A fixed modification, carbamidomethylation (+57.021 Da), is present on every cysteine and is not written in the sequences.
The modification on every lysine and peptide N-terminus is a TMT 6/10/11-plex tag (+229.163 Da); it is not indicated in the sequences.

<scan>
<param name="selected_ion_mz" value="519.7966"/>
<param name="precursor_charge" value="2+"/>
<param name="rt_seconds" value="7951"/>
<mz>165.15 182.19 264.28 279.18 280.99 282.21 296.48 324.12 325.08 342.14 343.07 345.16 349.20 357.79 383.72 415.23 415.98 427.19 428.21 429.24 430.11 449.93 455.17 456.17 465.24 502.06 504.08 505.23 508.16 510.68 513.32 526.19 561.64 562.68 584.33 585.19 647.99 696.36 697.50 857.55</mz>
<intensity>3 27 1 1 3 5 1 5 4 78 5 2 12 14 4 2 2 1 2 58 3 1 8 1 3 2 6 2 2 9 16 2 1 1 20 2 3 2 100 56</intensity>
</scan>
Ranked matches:
1. IGIAICY	near certain, 99%
Elemental formula: C45[13C]4H80N9[15N]O12S | Backbone bonds with an ion: 4 of 6 | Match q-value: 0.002 | Taxon: Paratrimastix pyriformis | Measured neutral mass: 1037.579 Da | Order not shown by the fragments: I1-I3
Assignments:
- y1, 182.19
- y2-H2O, 324.12
- y2, 342.14
- y3, 455.17
- y3 isotope, 456.17
- y4-H2O, 508.16
- prec-H2O^2, 510.68
- b3, 513.32
- y4, 526.19
- b4, 584.33
- b4 isotope, 585.19
- b5, 697.50
- b6, 857.55

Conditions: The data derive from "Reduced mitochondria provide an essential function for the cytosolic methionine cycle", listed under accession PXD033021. Sample from Paratrimastix pyriformis. Experimental condition: material: cells; tmt channels: differential centrifugation subcellular fractions (LOPIT). Cleaved with trypsin. For these measurements the instrument was Orbitrap Fusion and fragmentation was done by CID. Expect fragment mass errors of up to 0.5 m/z.